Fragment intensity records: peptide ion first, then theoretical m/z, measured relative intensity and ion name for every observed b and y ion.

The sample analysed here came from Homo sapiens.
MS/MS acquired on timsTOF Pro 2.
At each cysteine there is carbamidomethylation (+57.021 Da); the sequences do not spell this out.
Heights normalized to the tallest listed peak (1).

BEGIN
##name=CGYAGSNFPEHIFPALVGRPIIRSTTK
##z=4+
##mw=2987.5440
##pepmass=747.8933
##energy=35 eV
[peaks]
218.059:0.16 b2
353.216:0.16 y6++
381.123:1.00 b3
452.160:0.26 b4
458.285:0.16 y8++
596.213:0.10 b6
610.743:0.48 b11++
667.285:0.24 b12++
705.425:0.17 y6
710.256:0.24 b7
754.967:0.29 y14++
828.501:0.14 y15++
857.325:0.19 b8
885.043:0.19 y16++
915.562:0.18 y8
953.573:0.18 y17++
1018.094:0.17 y18++
1066.621:0.19 y19++
1083.420:0.10 b10
1140.155:0.17 y20++
1333.563:0.09 b12
END

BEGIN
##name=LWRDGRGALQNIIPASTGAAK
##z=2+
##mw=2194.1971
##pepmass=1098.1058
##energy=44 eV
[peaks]
571.299:1.00 b4
702.378:0.98 y8
784.421:0.69 b6
1042.589:0.80 y11
1267.665:0.49 b11
END

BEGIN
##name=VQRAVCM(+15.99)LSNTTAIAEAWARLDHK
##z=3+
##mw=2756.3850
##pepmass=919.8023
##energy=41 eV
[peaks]
284.172:0.66 y2
554.341:0.72 b5
739.421:0.55 y6
861.407:0.31 b7
925.500:0.47 y7
996.537:0.35 y8
1102.533:0.74 y19++
1125.580:0.20 y9
1152.067:0.81 y20++
1175.566:0.42 b10
1196.617:0.45 y10
1237.618:0.44 b22++
1306.147:1.00 b23++
1309.701:0.40 y11
END

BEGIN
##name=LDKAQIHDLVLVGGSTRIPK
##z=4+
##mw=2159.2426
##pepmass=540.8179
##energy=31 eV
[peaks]
244.166:0.10 y2
351.219:0.43 y6++
357.250:0.30 y3
403.730:0.28 b7++
408.240:0.10 y8++
428.250:0.60 b4
457.775:0.40 y9++
461.243:0.39 b8++
514.317:0.50 y10++
517.785:0.99 b9++
556.309:0.18 b5
563.851:0.34 y11++
567.319:0.40 b10++
614.398:0.34 y5
620.393:0.35 y12++
623.861:0.67 b11++
669.393:0.46 b6
677.906:0.46 y13++
701.430:0.25 y6
746.436:0.47 y14++
758.452:1.00 y7
802.978:0.18 y15++
806.452:0.44 b7
815.473:0.83 y8
914.542:0.21 y9
921.479:0.21 b8
1027.626:0.28 y10
1034.563:0.34 b9
1126.694:0.35 y11
1133.631:0.47 b10
1246.715:0.26 b11
END

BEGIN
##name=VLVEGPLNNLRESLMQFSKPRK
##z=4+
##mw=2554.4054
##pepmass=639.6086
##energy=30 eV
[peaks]
312.228:0.76 b3
441.271:0.81 b4
445.764:0.82 y7++
498.292:0.62 b5
511.284:1.00 y8++
611.342:0.78 y10++
615.394:0.55 y5
708.429:0.20 b7
762.462:0.32 y6
810.456:0.31 y13++
890.521:0.51 y7
924.499:0.60 y15++
1021.561:0.60 y8
1029.568:0.55 y17++
1058.078:0.55 y18++
1122.599:0.62 y19++
1221.677:0.34 y10
END

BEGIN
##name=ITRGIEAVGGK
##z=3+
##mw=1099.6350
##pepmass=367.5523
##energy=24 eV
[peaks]
261.156:0.50 y3
360.224:0.91 y4
371.240:0.48 b3
428.262:0.46 b4
431.261:0.46 y5
494.283:0.89 y10++
541.346:1.00 b5
560.304:0.34 y6
670.388:0.42 b6
730.409:0.05 y8
741.425:0.48 b7
END

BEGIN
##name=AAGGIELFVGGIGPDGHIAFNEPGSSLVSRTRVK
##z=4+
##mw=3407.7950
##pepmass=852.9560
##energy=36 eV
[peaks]
257.124:0.56 b4
370.208:0.87 b5
499.251:1.00 b6
595.354:0.60 y11++
612.335:0.52 b7
643.881:0.93 y12++
708.402:0.58 y13++
759.404:0.51 b8
858.472:0.89 b9
874.476:0.64 y16++
915.493:0.54 b10
931.018:0.79 y17++
972.515:0.56 b11
1085.599:0.34 b12
1134.098:0.43 y21++
1142.620:0.37 b13
1162.609:0.47 y22++
1219.151:0.51 y23++
1247.662:0.42 y24++
1276.172:0.71 y25++
END

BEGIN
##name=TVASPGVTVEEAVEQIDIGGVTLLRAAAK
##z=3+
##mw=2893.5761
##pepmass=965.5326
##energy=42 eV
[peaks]
272.160:0.55 b3
359.193:0.57 b4
612.335:0.42 b7
699.427:0.48 y14++
713.383:0.29 b8
812.451:0.36 b9
843.541:0.18 y8
977.552:0.52 y19++
1042.073:0.48 y20++
1091.608:0.47 y21++
1142.131:0.43 y22++
1191.666:0.34 y23++
1220.176:0.40 y24++
1240.642:0.31 b13
1268.703:1.00 y25++
1303.705:0.54 b26++
1312.219:0.25 y26++
1347.737:0.34 y27++
END

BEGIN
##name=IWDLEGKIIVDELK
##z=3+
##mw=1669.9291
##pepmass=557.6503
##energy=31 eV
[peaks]
260.197:0.10 y2
300.171:0.31 b2
389.239:0.29 y3
415.198:0.29 b3
415.255:0.31 y7++
478.266:0.23 b8++
504.266:0.19 y4
507.813:0.22 y9++
528.282:0.17 b4
534.808:0.03 b9++
572.335:0.21 y10++
603.335:0.40 y5
628.877:0.32 y11++
657.324:0.16 b5
686.390:0.94 y12++
714.346:0.14 b6
716.419:0.58 y6
779.430:1.00 y13++
829.503:0.60 y7
842.441:0.05 b7
955.525:0.16 b8
957.598:0.29 y8
1014.619:0.22 y9
1068.609:0.14 b9
1143.662:0.27 y10
1167.677:0.15 b10
1256.746:0.12 y11
1371.773:0.16 y12
1411.747:0.04 b12
END